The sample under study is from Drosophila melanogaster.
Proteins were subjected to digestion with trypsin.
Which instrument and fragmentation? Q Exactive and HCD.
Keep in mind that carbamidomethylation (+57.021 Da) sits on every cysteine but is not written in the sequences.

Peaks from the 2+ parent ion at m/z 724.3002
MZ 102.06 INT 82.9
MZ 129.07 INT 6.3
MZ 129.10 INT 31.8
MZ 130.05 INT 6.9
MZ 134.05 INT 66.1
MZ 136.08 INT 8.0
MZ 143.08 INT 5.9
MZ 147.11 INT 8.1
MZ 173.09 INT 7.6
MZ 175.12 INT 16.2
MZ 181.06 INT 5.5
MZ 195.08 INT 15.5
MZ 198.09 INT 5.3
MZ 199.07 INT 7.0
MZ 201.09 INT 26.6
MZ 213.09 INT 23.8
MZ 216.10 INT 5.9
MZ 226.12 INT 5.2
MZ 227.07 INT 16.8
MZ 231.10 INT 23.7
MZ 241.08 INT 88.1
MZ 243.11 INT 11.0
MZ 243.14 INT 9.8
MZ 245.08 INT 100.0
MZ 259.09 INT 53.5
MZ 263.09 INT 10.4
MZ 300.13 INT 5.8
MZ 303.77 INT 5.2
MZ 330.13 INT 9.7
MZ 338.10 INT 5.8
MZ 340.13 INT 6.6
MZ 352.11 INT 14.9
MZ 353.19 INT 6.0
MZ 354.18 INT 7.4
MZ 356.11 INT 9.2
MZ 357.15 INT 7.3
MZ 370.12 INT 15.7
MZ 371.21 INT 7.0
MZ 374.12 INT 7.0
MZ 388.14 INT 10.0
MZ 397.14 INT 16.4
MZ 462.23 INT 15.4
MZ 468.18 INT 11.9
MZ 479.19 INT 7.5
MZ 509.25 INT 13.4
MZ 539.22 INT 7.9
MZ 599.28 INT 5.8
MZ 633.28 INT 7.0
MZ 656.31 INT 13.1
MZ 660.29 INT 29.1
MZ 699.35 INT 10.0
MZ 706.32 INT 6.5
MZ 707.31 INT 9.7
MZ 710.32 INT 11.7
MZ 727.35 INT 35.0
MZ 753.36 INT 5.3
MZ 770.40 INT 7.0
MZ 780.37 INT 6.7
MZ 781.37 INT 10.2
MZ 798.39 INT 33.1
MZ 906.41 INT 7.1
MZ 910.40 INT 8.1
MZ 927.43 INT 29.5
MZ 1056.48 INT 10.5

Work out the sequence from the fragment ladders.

A precursor at m/z 724.3002 with charge 2+ means a neutral mass of 1446.586 Da.

With a proton (1.007) as the starting point, the b ladder from the N-terminus reads:
b2 243.14: +242.13 = a gap consistent with E + L/I, or K + N
b3 371.21: +128.07 = Q
b? 599.28: +228.07 = tentatively N + N
b? 656.31: +57.03 = G
b? 727.35: +71.04 = A
b? 798.39: +71.04 = A
b? 927.43: +129.04 = E
b? 1056.48: +129.05 = E
MH+ less water exceeds the last b ion by 373.10, corresponding to a gap of unknown composition

What the steps support is [242.13]Q[228.07]GAAEE[373.10]; they leave the rest open.

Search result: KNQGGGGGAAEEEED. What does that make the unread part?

242.13: KN, 242.138 by calculation
228.07: GGGG, 228.086 by calculation
373.10: EED, 373.112 by calculation
Whole peptide: calculated 1446.586 Da, measured 1446.586.

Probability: 99%
Peak identities: 102.06 (imm(E)), 134.05 (y_1), 226.12 (b_2-NH3), 243.11 (internal QGG), 243.14 (b_2), 245.08 (y_2-H2O), 263.09 (y_2), 300.13 (internal NQG), 330.13 (internal AEE), 353.19 (b_3-H2O), 354.18 (b_3-NH3), 357.15 (internal NQGG), 370.12 (internal EEE-H2O), 371.21 (b_3), 374.12 (y_3-H2O), 388.14 (internal EEE), 599.28 (b_7), 656.31 (b_8), 699.35 (a_9), 710.32 (b_9-NH3), 727.35 (b_9), 780.37 (b_10-H2O), 781.37 (b_10-NH3), 798.39 (b_10), 910.40 (b_11-NH3), 927.43 (b_11), 1056.48 (b_12)